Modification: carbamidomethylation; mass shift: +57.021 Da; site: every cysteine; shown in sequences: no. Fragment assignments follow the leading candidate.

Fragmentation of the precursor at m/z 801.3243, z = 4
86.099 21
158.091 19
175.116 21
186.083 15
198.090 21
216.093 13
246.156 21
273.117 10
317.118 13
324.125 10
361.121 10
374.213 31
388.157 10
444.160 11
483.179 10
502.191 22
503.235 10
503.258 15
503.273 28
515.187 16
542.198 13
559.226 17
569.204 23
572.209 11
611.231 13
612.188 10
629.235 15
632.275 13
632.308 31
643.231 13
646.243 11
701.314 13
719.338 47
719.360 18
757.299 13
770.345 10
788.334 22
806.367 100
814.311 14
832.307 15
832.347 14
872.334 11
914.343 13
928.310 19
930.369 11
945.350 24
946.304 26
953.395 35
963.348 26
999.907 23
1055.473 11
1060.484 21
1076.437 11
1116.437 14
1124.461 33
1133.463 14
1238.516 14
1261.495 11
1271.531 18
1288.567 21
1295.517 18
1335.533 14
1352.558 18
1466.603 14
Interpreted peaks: 175.116: y1; 246.156: y2; 374.213: y3; 503.258: y4; 632.308: y5; 719.338: y6; 806.367: y7; 953.395: y8; 1124.461: y10; 1238.516: y11; 1295.517: y12; 1352.558: y13; 1466.603: y14; 999.907: y20++; 273.117: b3; 502.191: b5; 646.243: b7; 832.307: b9; 963.348: b10; 1076.437: b11; 1133.463: b12; 1261.495: b14; 701.314: y6-H2O; 1335.533: y13-NH3; 814.311: b9-H2O; 945.350: b10-H2O; 946.304: b10-NH3; 1116.437: b12-NH3; 158.091: a2; 86.099: Imm-L/I
Putative peptide: NASNDGSEGMLGAGTGMDANGGNGNM(ox)SSEEQAR
Est. probability: 99%
Modified residues: oxidation on M26 | Calculated monoisotopic mass: 3201.2629 Da | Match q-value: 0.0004 | Protein match: Peptidoglycan-associated lipoprotein (pal, P0A913) | Organism: Escherichia coli | Precursor neutral mass: 3201.268 Da | Order not fixed by the main ion series: N1-S3, N4-D5, G6-S7, E8-G9, T15-A19, G24-N25

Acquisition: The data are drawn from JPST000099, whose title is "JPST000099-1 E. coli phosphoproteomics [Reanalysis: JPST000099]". The sample derives from Escherichia coli. Proteins were subjected to digestion with trypsin. Data acquired on TripleTOF 5600.